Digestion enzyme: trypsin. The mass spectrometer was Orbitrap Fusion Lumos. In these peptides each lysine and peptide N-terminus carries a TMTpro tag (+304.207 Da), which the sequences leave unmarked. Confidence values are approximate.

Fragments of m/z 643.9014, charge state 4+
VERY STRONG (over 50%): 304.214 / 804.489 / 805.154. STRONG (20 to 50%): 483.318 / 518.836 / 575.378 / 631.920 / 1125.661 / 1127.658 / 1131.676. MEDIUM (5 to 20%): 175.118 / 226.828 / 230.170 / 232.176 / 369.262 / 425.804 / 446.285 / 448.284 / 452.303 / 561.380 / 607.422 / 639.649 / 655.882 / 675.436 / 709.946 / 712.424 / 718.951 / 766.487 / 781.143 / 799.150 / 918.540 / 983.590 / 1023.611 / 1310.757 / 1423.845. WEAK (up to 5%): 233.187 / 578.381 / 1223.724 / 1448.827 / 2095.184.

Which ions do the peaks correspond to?
175.118 y1 +R | 607.422 y2 +K | 304.214 y2++ | 1023.611 y6 | 1223.724 y8 +SL | 1310.757 y9 +S | 655.882 y9++ | 1423.845 y10 +I | 712.424 y10++ | 804.489 y12++ +AI | 918.540 y14++ +ID | 369.262 b1++ +K | 425.804 b2++ +I | 483.318 b3++ +D | 518.836 b4++ +A | 575.378 b5++ +I | 631.920 b6++ +I | 675.436 b7++ +S | 718.951 b8++ +S | 983.590 b13++ | 709.946 b8-H2O++ | 766.487 b9-H2O++ | 639.649 precursor-NH3++++

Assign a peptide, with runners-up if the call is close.
1) KIDAIISSLSITDKR 99%